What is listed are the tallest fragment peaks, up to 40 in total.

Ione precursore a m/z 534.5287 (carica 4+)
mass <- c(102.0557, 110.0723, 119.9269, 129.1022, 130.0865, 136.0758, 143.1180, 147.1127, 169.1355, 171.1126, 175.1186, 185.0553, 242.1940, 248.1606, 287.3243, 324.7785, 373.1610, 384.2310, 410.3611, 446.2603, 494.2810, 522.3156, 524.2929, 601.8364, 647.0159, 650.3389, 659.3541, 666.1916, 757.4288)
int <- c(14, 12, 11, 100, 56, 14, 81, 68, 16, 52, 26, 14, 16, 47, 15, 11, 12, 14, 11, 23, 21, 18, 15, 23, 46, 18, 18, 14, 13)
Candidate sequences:
1. VAQRS[Phospho]PVDSGTILREPTTK (highly likely)
Modified residues: phosphorylation on S5 | Formula: C87H152N27O33P | Monoisotopic mass: 2134.0783 Da | Matched intensity: 62% | From protein: Centromere protein F (CENPF, P49454) | Location: 3050-3068 | Taxon: Homo sapiens
Peak labels: 102.0557 = immonium E, 129.1022 = y(1)-H2O, 130.0865 = y(1)-NH3, 143.1180 = a(2), 147.1127 = y(1), 171.1126 = b(2), 248.1606 = y(2), 446.2603 = y(4), 524.2929 = b(5)-H3PO4, 601.8364 = y(11)++, 659.3541 = y(12)++

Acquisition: Source organism: Homo sapiens. Sample details: health: multiple myeloma; strain: MM.1S; extract: phosphopeptide enrichment (Fe3+-IMAC). The digesting enzyme was trypsin. The instrument was Q Exactive Plus, and the fragmentation method was HCD.